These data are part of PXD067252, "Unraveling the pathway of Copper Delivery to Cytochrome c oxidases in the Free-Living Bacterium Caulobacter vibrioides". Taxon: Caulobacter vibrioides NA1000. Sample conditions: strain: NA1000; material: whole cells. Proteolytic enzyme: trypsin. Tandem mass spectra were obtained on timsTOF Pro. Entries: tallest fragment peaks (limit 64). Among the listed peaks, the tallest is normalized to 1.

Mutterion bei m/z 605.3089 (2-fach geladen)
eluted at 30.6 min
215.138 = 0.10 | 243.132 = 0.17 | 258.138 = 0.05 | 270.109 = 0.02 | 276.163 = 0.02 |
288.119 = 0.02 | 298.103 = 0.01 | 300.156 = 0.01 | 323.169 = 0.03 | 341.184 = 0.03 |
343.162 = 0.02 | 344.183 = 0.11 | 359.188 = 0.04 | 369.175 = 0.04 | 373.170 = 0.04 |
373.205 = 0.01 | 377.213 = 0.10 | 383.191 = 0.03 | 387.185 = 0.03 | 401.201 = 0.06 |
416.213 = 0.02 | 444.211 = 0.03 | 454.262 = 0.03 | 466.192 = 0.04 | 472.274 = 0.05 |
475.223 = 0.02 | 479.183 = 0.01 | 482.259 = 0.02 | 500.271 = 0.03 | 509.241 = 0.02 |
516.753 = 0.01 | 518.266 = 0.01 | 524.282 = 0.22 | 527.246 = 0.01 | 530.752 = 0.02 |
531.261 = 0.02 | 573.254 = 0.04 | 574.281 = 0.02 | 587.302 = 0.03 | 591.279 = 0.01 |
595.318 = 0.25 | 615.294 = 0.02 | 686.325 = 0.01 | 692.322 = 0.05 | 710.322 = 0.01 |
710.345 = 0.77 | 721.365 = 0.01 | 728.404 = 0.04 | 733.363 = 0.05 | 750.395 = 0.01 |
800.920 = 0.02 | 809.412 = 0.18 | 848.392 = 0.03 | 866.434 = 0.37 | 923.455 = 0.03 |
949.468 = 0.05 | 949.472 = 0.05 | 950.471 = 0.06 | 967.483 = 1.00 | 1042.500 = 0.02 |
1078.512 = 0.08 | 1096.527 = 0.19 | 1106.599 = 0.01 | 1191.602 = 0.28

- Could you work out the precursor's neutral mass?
  The expression (m/z − 1.00728) × 2 evaluates to 1208.603 Da.

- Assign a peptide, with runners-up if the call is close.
  IETGVDAFTTR
Reliability: very strong

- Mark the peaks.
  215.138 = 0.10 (a2) | 243.132 = 0.17 (b2) | 258.138 = 0.05 (?) | 270.109 = 0.02 (internal-ETG-H2O) | 276.163 = 0.02 (y2) |
288.119 = 0.02 (internal-ETG) | 298.103 = 0.01 (?) | 300.156 = 0.01 (?) | 323.169 = 0.03 (?) | 341.184 = 0.03 (?) |
343.162 = 0.02 (internal-GVDA) | 344.183 = 0.11 (b3) | 359.188 = 0.04 (?) | 369.175 = 0.04 (?) | 373.170 = 0.04 (internal-TGVD) |
373.205 = 0.01 (a4) | 377.213 = 0.10 (y3) | 383.191 = 0.03 (b4-H2O) | 387.185 = 0.03 (internal-ETGV) | 401.201 = 0.06 (b4) |
416.213 = 0.02 (?) | 444.211 = 0.03 (?) | 454.262 = 0.03 (?) | 466.192 = 0.04 (?) | 472.274 = 0.05 (a5) |
475.223 = 0.02 (?) | 479.183 = 0.01 (?) | 482.259 = 0.02 (b5-H2O) | 500.271 = 0.03 (b5) | 509.241 = 0.02 (?) |
516.753 = 0.01 (?) | 518.266 = 0.01 (?) | 524.282 = 0.22 (y4) | 527.246 = 0.01 (?) | 530.752 = 0.02 (?) |
531.261 = 0.02 (?) | 573.254 = 0.04 (?) | 574.281 = 0.02 (?) | 587.302 = 0.03 (a6) | 591.279 = 0.01 (?) |
595.318 = 0.25 (y5) | 615.294 = 0.02 (b6) | 686.325 = 0.01 (b7) | 692.322 = 0.05 (y6-H2O) | 710.322 = 0.01 (?) |
710.345 = 0.77 (y6) | 721.365 = 0.01 (?) | 728.404 = 0.04 (?) | 733.363 = 0.05 (?) | 750.395 = 0.01 (?) |
800.920 = 0.02 (?) | 809.412 = 0.18 (y7) | 848.392 = 0.03 (?) | 866.434 = 0.37 (y8) | 923.455 = 0.03 (?) |
949.468 = 0.05 (?) | 949.472 = 0.05 (y9-H2O) | 950.471 = 0.06 (y9-NH3) | 967.483 = 1.00 (y9) | 1042.500 = 0.02 (?) |
1078.512 = 0.08 (y10-H2O) | 1096.527 = 0.19 (y10) | 1106.599 = 0.01 (?) | 1191.602 = 0.28 (?)

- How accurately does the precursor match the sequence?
  The deviation from the calculated m/z of 605.3091 is -0.4 ppm.